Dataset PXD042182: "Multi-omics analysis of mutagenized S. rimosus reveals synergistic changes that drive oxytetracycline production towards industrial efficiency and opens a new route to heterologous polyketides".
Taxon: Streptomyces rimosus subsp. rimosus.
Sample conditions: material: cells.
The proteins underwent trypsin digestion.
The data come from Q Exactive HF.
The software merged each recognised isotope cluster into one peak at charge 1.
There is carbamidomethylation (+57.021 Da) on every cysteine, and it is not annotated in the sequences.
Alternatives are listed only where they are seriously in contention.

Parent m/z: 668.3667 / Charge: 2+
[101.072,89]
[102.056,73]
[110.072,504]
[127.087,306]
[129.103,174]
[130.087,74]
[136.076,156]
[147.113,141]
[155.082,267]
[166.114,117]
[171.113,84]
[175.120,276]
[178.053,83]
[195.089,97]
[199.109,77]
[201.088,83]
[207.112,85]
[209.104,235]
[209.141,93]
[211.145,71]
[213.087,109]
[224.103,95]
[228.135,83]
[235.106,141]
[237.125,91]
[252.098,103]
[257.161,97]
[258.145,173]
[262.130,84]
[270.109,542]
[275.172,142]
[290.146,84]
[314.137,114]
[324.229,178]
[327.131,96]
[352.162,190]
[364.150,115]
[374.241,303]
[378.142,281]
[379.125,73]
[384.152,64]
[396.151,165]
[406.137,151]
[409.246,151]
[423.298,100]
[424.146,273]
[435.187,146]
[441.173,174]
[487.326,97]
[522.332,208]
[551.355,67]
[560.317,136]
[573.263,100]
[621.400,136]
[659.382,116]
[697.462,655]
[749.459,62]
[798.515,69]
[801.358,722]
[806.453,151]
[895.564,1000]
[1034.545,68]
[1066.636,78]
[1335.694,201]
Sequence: GPDGNPTPLIVQK
Estimated probability: 99%
Elemental formula: C59H98N16O19; Calculated mass: 1334.7194 Da; Matched intensity: 51%; From protein: Arginine--tRNA ligase (argS3, A0ABY3Z4H3); Organism: Streptomyces rimosus; Neutral mass: 1334.719 Da
Labelled peaks:
[101.072,89] (immonium Q)
[102.056,73] (unknown)
[110.072,504] (unknown)
[127.087,306] (a2)
[129.103,174] (y1-H2O)
[130.087,74] (y1-NH3)
[136.076,156] (unknown)
[147.113,141] (y1)
[155.082,267] (b2)
[166.114,117] (unknown)
[171.113,84] (unknown)
[175.120,276] (unknown)
[178.053,83] (unknown)
[195.089,97] (unknown)
[199.109,77] (unknown)
[201.088,83] (unknown)
[207.112,85] (unknown)
[209.104,235] (unknown)
[209.141,93] (unknown)
[211.145,71] (unknown)
[213.087,109] (unknown)
[224.103,95] (unknown)
[228.135,83] (unknown)
[235.106,141] (unknown)
[237.125,91] (unknown)
[252.098,103] (b3-H2O)
[257.161,97] (y2-H2O)
[258.145,173] (y2-NH3)
[262.130,84] (unknown)
[270.109,542] (b3)
[275.172,142] (y2)
[290.146,84] (unknown)
[314.137,114] (unknown)
[324.229,178] (internal PLI)
[327.131,96] (b4)
[352.162,190] (unknown)
[364.150,115] (unknown)
[374.241,303] (y3)
[378.142,281] (unknown)
[379.125,73] (unknown)
[384.152,64] (internal PDGN)
[396.151,165] (unknown)
[406.137,151] (unknown)
[409.246,151] (internal PTPL)
[423.298,100] (internal PLIV)
[424.146,273] (b5-NH3)
[435.187,146] (unknown)
[441.173,174] (b5)
[487.326,97] (y4)
[522.332,208] (internal PTPLI)
[551.355,67] (internal PLIVQ)
[560.317,136] (unknown)
[573.263,100] (unknown)
[621.400,136] (internal PTPLIV)
[659.382,116] (unknown)
[697.462,655] (y6)
[749.459,62] (unknown)
[798.515,69] (y7)
[801.358,722] (unknown)
[806.453,151] (unknown)
[895.564,1000] (y8)
[1034.545,68] (unknown)
[1066.636,78] (y10)
[1335.694,201] (unknown)